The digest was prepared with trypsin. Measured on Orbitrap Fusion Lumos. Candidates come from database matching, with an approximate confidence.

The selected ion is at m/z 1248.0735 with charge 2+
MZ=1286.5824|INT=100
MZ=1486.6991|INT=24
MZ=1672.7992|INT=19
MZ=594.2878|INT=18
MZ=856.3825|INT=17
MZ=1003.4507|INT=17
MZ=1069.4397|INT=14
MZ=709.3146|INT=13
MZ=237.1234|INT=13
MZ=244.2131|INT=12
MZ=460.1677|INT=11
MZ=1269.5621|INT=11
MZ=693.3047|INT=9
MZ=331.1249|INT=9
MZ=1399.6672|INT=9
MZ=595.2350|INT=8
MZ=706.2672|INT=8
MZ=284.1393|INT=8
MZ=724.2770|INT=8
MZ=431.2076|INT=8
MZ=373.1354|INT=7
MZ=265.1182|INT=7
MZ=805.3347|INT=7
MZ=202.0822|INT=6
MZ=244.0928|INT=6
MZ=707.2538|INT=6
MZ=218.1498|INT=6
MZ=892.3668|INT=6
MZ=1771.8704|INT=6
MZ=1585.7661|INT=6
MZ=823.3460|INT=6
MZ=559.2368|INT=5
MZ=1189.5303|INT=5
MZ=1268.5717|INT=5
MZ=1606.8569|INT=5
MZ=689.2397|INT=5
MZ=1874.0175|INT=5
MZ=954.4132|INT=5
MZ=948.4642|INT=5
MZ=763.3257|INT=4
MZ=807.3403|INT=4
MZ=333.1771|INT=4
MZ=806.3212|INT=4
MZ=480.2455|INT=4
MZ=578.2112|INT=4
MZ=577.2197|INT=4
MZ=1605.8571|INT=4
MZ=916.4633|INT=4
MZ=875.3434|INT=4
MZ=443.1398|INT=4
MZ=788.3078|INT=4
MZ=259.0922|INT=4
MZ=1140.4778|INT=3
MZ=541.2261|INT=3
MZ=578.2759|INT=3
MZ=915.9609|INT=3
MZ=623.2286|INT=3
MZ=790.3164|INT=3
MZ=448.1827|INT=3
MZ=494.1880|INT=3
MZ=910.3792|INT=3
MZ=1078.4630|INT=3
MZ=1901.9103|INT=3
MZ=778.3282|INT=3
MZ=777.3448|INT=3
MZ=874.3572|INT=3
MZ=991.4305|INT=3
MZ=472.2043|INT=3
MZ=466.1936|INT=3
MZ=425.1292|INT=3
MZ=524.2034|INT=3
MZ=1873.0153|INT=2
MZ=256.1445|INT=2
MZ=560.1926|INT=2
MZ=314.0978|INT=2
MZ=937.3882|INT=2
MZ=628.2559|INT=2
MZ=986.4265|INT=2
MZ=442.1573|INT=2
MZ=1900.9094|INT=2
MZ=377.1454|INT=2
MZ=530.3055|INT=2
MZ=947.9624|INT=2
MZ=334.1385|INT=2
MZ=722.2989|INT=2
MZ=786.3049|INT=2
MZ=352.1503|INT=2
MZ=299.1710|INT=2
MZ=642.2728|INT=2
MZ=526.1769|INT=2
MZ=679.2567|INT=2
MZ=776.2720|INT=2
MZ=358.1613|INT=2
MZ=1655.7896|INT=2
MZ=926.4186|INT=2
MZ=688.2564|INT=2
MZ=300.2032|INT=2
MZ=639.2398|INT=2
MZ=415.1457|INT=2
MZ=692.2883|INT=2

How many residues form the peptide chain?
It has 21 residues.

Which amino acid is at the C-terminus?
Lysine (K)

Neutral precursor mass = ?
Multiplying (m/z − 1.00728) by 2 gives a neutral mass of 2494.132 Da.

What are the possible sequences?
TYSNEEVSVSIPWFFDNFDAK
Match probability: 99%

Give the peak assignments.
218.1498 [y2] | 333.1771 [y3] | 480.2455 [y4] | 594.2878 [y5] | 709.3146 [y6] | 856.3825 [y7] | 1003.4507 [y8] | 1189.5303 [y9] | 1286.5824 [y10] | 1399.6672 [y11] | 1486.6991 [y12] | 1585.7661 [y13] | 1672.7992 [y14] | 1771.8704 [y15] | 1900.9094 [y16] | 265.1182 [b2] | 352.1503 [b3] | 466.1936 [b4] | 595.2350 [b5] | 724.2770 [b6] | 823.3460 [b7] | 910.3792 [b8] | 692.2883 [y6-NH3] | 986.4265 [y8-NH3] | 1268.5717 [y10-H2O] | 1269.5621 [y10-NH3] | 334.1385 [b3-H2O] | 448.1827 [b4-H2O] | 577.2197 [b5-H2O] | 578.2112 [b5-NH3] | 706.2672 [b6-H2O] | 707.2538 [b6-NH3] | 805.3347 [b7-H2O] | 806.3212 [b7-NH3] | 892.3668 [b8-H2O] | 991.4305 [b9-H2O] | 1078.4630 [b10-H2O] | 237.1234 [a2] | 202.0822 [internal SN] | 244.0928 [internal NE] | 256.1445 [internal PW-CO] | 259.0922 [internal EE] | 284.1393 [internal PW] | 331.1249 [internal SNE] | 358.1613 [internal EEV] | 373.1354 [internal NEE] | 377.1454 [internal FDN] | 431.2076 [internal PWF] | 460.1677 [internal SNEE] | 472.2043 [internal NEEV] | 494.1880 [internal YSNE] | 578.2759 [internal PWFF] | 693.3047 [internal PWFFD] | 807.3403 [internal PWFFDN] | 1901.9103 [y16+i]

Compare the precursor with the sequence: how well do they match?
Theoretical m/z = 1248.0737, thus error = -0.2 ppm.

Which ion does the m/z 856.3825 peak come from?
The peak at m/z 856.3825 is the ion y7, which here means the last 7 residues (FDNFDAK), charge 1+.

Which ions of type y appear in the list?
y2, y3, y4, y5, y6, y7, y8, y9, y10, y11, y12, y13, y14, y15 and y16.

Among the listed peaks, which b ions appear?
b2, b3, b4, b5, b6, b7 and b8.